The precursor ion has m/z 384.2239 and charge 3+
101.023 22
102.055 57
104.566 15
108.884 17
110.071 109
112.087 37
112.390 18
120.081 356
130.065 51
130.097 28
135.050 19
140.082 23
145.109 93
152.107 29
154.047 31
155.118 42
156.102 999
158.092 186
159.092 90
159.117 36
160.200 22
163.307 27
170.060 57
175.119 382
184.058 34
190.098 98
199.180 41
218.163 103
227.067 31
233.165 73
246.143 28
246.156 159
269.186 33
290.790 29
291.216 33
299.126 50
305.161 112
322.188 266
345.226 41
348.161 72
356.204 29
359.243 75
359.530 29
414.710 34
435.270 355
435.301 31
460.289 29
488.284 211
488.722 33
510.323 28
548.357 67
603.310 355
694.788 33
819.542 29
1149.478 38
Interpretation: [iTRAQ4plex]-TLEDILFR [99%]
Mods: an iTRAQ 4-plex tag on the N-terminus | Formula: C50[13C]3H87N12[15N]O15 | Monoisotopic mass: 1149.6516 Da | Precursor mass error: -1.5 ppm | Bonds covered: 7 of 7 | From protein: Fibrinogen gamma chain (Fgg, Q8VCM7) | Residues: 67-74 | Organism: Mus musculus
Peaks accounted for: y1 = 175.119, immonium F = 120.081, b4 = 603.310, y3 = 435.270, y2 = 322.188, b3 = 488.284, y1-NH3 = 158.092, b1 = 246.156, y2-NH3 = 305.161, a1 = 218.163, whole tag = 145.109, b2 = 359.243, y4 = 548.357, immonium E = 102.055, immonium R-NH3 = 112.087, a3 = 460.289

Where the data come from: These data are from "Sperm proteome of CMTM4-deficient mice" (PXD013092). Organism: Mus musculus. The sample: material: sperm; itraq mix: Cmtm4 knockout and wild type. Enzyme: trypsin. For these measurements the instrument was Q Exactive.